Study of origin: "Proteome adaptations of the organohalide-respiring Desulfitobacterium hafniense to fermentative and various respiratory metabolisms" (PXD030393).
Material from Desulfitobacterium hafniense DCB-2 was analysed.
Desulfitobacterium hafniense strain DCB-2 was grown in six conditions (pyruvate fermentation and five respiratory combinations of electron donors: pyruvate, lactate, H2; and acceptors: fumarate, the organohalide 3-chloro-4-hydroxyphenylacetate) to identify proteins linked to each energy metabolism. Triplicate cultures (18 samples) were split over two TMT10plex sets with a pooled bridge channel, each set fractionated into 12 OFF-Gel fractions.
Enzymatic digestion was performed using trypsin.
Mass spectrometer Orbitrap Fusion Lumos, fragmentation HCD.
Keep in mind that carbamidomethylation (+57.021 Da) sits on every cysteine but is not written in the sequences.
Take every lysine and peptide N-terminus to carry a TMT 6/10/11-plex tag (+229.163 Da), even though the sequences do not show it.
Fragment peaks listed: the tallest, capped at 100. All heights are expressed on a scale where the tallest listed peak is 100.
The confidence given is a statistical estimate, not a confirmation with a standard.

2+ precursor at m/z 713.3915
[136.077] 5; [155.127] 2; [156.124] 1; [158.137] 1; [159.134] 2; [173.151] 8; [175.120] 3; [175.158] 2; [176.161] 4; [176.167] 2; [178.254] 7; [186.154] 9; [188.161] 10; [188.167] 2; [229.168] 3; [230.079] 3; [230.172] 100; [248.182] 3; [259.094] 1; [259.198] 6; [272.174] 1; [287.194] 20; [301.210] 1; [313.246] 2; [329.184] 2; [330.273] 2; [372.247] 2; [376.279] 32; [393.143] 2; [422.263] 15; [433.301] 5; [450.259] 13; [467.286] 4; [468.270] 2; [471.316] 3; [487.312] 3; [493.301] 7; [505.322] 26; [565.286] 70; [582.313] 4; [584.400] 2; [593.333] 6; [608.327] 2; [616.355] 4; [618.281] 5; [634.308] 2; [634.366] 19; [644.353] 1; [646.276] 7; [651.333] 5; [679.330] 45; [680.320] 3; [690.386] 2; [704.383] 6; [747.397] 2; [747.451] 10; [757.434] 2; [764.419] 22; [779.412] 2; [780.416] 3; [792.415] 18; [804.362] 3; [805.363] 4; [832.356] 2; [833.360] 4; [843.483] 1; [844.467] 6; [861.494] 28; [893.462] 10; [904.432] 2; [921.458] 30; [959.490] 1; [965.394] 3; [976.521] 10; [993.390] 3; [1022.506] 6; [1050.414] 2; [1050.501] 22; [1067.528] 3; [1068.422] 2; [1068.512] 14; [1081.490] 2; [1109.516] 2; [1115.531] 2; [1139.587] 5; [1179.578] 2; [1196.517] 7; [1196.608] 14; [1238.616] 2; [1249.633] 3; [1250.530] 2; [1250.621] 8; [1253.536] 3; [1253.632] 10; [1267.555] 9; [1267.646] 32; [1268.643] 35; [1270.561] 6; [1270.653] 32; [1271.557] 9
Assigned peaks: 376.279 -> y1; 505.322 -> y2; 634.366 -> y3; 747.451 -> y4; 861.494 -> y5; 976.521 -> y6; 1139.587 -> y7; 287.194 -> b1; 450.259 -> b2; 565.286 -> b3; 679.330 -> b4; 792.415 -> b5; 921.458 -> b6; 1050.501 -> b7; 487.312 -> y2-H2O; 616.355 -> y3-H2O; 843.483 -> y5-H2O; 844.467 -> y5-NH3; 959.490 -> y6-NH3; 904.432 -> b6-NH3; 259.198 -> a1; 422.263 -> a2; 651.333 -> a4; 764.419 -> a5; 893.462 -> a6; 1022.506 -> a7; 704.383 -> p-H2O++; 230.079 -> internal-DN; 259.094 -> internal-EE; 393.143 -> internal-YDN; 136.077 -> Imm-Y; 230.172 -> intact tag
Putative IDs: {"GYDNLEEK": "99%"}
Mods: only the fixed ones; Error: +9.2 ppm; Explained intensity: 61%; Backbone bonds with an ion: 7 of 7; From protein: UDP-N-acetylglucosamine 1-carboxyvinyltransferase (murA, B8FT54)